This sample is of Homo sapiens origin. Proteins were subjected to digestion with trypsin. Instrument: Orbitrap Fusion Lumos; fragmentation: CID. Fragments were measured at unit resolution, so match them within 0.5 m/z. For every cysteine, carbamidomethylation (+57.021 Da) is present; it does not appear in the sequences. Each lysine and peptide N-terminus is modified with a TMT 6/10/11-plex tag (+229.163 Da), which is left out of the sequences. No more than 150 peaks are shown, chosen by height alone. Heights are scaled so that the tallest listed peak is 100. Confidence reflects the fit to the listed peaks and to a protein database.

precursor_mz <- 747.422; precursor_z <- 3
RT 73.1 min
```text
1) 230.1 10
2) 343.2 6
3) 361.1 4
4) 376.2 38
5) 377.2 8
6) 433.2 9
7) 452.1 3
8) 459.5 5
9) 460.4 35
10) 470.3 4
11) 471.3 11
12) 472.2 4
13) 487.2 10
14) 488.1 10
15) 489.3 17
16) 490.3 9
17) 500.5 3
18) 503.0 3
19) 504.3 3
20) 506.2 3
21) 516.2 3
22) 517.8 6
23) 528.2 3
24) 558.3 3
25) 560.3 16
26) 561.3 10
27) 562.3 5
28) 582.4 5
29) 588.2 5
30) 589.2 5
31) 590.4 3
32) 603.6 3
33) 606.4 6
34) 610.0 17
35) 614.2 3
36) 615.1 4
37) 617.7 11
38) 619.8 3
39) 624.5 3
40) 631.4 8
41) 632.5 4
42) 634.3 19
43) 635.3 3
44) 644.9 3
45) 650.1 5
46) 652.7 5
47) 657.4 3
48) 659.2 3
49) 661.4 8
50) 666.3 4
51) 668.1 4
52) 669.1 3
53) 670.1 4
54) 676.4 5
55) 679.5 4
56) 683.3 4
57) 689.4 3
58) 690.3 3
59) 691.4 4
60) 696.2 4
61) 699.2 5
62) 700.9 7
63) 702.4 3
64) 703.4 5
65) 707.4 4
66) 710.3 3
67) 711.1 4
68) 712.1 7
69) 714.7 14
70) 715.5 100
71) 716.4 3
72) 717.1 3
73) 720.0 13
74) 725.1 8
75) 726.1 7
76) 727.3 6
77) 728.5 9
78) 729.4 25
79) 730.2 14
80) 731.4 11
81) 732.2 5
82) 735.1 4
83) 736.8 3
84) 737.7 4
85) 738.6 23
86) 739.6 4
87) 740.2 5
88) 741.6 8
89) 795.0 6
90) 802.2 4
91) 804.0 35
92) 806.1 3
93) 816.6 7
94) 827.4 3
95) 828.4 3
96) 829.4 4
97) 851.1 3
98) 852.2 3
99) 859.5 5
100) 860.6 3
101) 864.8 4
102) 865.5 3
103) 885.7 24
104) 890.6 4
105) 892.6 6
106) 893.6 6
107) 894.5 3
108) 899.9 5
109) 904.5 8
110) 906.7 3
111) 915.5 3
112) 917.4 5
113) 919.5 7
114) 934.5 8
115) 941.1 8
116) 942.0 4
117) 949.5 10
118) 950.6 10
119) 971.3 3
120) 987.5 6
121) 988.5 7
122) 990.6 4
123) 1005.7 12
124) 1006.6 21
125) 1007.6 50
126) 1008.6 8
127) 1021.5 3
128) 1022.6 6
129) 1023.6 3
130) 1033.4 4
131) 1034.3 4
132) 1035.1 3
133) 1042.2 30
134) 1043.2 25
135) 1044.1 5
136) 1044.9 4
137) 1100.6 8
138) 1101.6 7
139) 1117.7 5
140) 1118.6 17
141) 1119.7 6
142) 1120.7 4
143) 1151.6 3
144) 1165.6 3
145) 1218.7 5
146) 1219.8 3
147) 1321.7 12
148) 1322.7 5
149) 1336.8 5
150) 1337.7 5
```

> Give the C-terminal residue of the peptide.
Lysine (K).

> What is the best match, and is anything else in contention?
LQYPAGYPSDKEGK - very strong

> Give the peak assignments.
  376.2 y_1
  460.4 y_4^2
  804.0 y_11^2
  885.7 y_12^2
  634.3 b_3
  610.0 y_7^2
  560.3 b_8^2
  720.0 y_9^2
  1321.7 b_10
  471.3 b_2
  949.5 y_13^2
  433.2 y_2
  661.4 b_10^2
  904.5 b_12^2
  377.2 y_1+i
  919.5 y_4
  606.4 a_3
  1022.6 b_7
  343.2 b_1
  859.5 b_6
  1218.7 y_7
  1322.7 b_10+i
  472.2 b_2+i
  1023.6 b_7+i
  635.3 b_3+i
  1219.8 y_7+i
  860.6 b_6+i